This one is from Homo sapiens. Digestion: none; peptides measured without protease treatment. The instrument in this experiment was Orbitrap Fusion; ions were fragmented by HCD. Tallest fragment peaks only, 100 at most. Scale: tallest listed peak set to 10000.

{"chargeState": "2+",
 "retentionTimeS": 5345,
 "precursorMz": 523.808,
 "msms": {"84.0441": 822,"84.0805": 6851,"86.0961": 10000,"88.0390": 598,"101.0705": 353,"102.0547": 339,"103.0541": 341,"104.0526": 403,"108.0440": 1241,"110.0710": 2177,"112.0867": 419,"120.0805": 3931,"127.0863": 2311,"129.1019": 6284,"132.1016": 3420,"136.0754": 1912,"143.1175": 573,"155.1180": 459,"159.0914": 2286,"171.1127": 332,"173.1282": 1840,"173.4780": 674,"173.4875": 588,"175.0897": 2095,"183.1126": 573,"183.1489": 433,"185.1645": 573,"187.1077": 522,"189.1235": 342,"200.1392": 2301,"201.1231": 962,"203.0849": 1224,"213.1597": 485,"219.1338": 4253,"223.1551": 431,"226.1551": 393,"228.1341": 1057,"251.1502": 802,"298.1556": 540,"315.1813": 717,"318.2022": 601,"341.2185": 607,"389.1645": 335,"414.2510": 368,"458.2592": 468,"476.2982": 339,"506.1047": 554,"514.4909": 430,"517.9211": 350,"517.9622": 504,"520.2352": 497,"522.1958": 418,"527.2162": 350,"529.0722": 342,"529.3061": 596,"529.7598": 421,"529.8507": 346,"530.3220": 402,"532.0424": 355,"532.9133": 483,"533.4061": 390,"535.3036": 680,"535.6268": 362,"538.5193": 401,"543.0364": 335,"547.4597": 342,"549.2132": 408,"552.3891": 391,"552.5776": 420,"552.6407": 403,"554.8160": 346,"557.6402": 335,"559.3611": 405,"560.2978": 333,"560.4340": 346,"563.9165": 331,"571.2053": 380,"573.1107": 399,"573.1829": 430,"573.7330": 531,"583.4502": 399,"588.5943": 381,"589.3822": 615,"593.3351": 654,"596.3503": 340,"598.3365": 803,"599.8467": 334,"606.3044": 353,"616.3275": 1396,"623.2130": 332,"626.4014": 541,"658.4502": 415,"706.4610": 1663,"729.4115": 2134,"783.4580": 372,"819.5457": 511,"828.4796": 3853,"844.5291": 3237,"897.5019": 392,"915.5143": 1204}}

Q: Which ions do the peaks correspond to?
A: y1 132.10, y2 219.13, y3 318.20, y6 658.45, y7 844.53, b2 203.08, b3 389.16, b5 616.33, b6 729.41, b7 828.48, b8 915.51, b8^2+ 458.26, y2-H2O 201.12, y7-NH3^2+ 414.25, b8-H2O 897.50, a2 175.09, imm(K-NH3) 84.08, imm(L/I) 86.10, imm(M) 104.05, imm(W) 159.09

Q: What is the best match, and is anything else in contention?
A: AMWKVIVSL
Conf.: 99%

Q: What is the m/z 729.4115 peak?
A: That peak, m/z 729.4115, is b6: the first 6 residues (AMWKVI), charge 1+.